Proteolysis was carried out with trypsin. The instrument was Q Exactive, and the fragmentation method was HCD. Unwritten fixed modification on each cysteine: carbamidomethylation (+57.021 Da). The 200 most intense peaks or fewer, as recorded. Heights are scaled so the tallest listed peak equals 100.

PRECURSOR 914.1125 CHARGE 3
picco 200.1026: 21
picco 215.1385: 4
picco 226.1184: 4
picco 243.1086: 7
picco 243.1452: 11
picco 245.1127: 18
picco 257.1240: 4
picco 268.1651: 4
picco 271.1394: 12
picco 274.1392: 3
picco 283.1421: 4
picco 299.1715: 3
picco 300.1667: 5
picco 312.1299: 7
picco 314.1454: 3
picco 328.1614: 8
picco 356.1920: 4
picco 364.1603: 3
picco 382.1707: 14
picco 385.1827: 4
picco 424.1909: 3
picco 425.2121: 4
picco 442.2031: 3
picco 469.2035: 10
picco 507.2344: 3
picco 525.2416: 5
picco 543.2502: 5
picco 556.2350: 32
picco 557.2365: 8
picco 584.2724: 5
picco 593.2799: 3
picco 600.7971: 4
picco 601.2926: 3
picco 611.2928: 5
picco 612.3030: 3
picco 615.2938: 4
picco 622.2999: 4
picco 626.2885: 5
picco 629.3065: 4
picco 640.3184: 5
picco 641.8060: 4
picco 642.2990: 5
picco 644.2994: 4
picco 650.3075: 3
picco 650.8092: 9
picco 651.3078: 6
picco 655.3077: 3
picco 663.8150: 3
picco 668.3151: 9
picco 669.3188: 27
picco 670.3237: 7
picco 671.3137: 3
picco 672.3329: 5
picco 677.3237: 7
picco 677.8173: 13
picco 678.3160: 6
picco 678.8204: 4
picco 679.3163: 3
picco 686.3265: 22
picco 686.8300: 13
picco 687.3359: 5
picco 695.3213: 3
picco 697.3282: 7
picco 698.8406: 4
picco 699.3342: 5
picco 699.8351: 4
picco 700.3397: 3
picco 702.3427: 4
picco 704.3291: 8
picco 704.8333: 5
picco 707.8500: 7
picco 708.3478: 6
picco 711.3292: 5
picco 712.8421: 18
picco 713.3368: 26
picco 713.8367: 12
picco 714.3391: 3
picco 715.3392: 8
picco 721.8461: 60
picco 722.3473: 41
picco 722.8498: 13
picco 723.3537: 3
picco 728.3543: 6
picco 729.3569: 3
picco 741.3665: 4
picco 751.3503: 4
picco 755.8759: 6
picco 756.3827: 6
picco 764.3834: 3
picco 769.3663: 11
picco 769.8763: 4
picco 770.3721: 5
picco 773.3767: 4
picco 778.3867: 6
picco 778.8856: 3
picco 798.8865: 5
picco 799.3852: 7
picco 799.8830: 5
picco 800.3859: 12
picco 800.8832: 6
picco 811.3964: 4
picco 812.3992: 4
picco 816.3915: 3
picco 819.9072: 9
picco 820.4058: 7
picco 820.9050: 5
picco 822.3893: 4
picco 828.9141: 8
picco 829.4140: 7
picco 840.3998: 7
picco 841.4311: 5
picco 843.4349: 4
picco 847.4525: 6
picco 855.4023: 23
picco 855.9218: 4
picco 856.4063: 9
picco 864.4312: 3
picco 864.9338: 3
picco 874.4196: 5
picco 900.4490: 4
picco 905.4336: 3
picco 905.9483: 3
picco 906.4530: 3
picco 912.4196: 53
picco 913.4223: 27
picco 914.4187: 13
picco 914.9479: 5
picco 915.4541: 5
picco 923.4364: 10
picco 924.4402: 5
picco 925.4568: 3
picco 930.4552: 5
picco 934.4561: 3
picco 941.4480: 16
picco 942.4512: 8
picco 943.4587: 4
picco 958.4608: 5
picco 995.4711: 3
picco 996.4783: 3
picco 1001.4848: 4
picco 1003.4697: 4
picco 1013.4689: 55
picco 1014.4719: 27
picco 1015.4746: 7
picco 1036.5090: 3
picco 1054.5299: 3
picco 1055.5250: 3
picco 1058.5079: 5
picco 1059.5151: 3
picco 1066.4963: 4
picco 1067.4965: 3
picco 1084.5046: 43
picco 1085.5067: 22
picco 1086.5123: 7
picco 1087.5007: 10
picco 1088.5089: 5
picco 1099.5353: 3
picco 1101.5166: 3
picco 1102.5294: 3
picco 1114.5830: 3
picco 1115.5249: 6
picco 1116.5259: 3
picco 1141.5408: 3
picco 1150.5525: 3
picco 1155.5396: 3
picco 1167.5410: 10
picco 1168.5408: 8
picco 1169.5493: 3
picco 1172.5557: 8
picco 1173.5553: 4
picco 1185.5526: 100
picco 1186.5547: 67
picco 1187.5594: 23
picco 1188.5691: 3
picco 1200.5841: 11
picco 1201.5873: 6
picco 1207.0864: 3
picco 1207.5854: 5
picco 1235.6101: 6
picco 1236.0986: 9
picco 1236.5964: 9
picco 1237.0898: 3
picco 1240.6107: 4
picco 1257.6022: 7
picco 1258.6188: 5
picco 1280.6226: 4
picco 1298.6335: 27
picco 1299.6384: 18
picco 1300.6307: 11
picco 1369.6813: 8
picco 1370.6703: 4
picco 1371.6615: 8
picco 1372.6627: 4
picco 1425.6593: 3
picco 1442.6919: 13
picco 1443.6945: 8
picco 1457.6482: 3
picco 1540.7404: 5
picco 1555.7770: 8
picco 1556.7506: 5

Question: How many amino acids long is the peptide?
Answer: Number of residues: 29.

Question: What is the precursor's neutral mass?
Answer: The calculation (m/z − 1.00728) × 3 returns 2739.316 Da.

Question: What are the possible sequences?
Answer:
* AAGAGGGTTAKDELGNAITATGWLSSHPE (almost certain)

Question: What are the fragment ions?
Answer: 200.1026 = b3+, 215.1385 = IT internal, 243.1086 = GNA internal, 243.1452 = a4+, 245.1127 = y2+, 257.1240 = AGAG internal, 271.1394 = b4+, 274.1392 = TTA internal, 299.1715 = NAI internal, 300.1667 = a5+, 312.1299 = SSH internal, 328.1614 = b5+, 356.1920 = LGNA internal, 364.1603 = y3-H2O+, 382.1707 = y3+, 385.1827 = b6+, 424.1909 = b7-H2O+, 425.2121 = LSSH internal, 442.2031 = b7+, 469.2035 = y4+, 507.2344 = y9++, 525.2416 = b8-H2O+, 543.2502 = b8+, 556.2350 = y5+, 557.2365 = y5+ isotope, 584.2724 = y11-H2O++, 593.2799 = y11++, 600.7971 = b14++, 626.2885 = b9-H2O+, 629.3065 = b15++, 644.2994 = b9+, 669.3188 = y6+, 670.3237 = y6+ isotope, 677.3237 = b16-H2O++, 677.8173 = b16-NH3++, 678.3160 = b16-NH3++ isotope, 678.8204 = b16-NH3++ 2nd isotope, 679.3163 = b16-NH3++ 3rd isotope, 686.3265 = b16++, 686.8300 = b16++ isotope, 687.3359 = b16++ 2nd isotope, 697.3282 = b10-H2O+, 712.8421 = b17-H2O++, 713.3368 = b17-NH3++, 713.8367 = b17-NH3++ isotope, 714.3391 = b17-NH3++ 2nd isotope, 715.3392 = b10+, 721.8461 = b17++, 722.3473 = b17++ isotope, 722.8498 = b17++ 2nd isotope, 723.3537 = b17++ 3rd isotope, 778.3867 = b18++, 778.8856 = b18++ isotope, 819.9072 = b19-H2O++, 820.4058 = b19-H2O++ isotope, 820.9050 = b19-H2O++ 2nd isotope, 828.9141 = b19++, 829.4140 = b19++ isotope, 843.4349 = b11+, 855.4023 = y7+, 855.9218 = b20-NH3++, 856.4063 = y7+ isotope, 864.4312 = b20++, 864.9338 = b20++ isotope, 905.9483 = b21-H2O++, 906.4530 = b21-H2O++ isotope, 912.4196 = y8+, 913.4223 = y8+ isotope, 914.4187 = y8+ 2nd isotope, 934.4561 = b22-H2O++, 958.4608 = b12+, 1013.4689 = y9+, 1014.4719 = y9+ isotope, 1015.4746 = y9+ 2nd isotope, 1036.5090 = b23++, 1066.4963 = y10-H2O+, 1067.4965 = y10-H2O+ isotope, 1084.5046 = y10+, 1085.5067 = y10+ isotope, 1086.5123 = y10+ 2nd isotope, 1087.5007 = b13+, 1088.5089 = b13+ isotope, 1099.5353 = y21++, 1141.5408 = y22-NH3++, 1167.5410 = y11-H2O+, 1168.5408 = y11-H2O+ isotope, 1169.5493 = y11-H2O+ 2nd isotope, 1185.5526 = y11+, 1186.5547 = y11+ isotope, 1187.5594 = y11+ 2nd isotope, 1188.5691 = y11+ 3rd isotope, 1200.5841 = b14+, 1201.5873 = b14+ isotope, 1207.0864 = y24++, 1207.5854 = y24++ isotope, 1257.6022 = b15+, 1280.6226 = y12-H2O+, 1298.6335 = y12+, 1299.6384 = y12+ isotope, 1300.6307 = y12+ 2nd isotope, 1369.6813 = y13+, 1370.6703 = parent++, 1371.6615 = b16+, 1372.6627 = b16+ isotope, 1425.6593 = b17-NH3+, 1442.6919 = b17+, 1443.6945 = b17+ isotope, 1540.7404 = y15+, 1555.7770 = b18+

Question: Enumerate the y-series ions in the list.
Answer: y2, y3, y4, y5, y6, y7, y8, y9, y10, y11, y12, y13, y15, y21 and y24.

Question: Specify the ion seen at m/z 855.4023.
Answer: That's y7+ at m/z 855.4023, in other words the last 7 residues (WLSSHPE), charge 1+.

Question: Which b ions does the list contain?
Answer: b3, b4, b5, b6, b7, b8, b9, b10, b11, b12, b13, b14, b15, b16, b17, b18, b19, b20 and b23.

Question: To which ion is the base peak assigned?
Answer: m/z 1185.5526 = y11+; the last 11 residues (TATGWLSSHPE), charge 1+.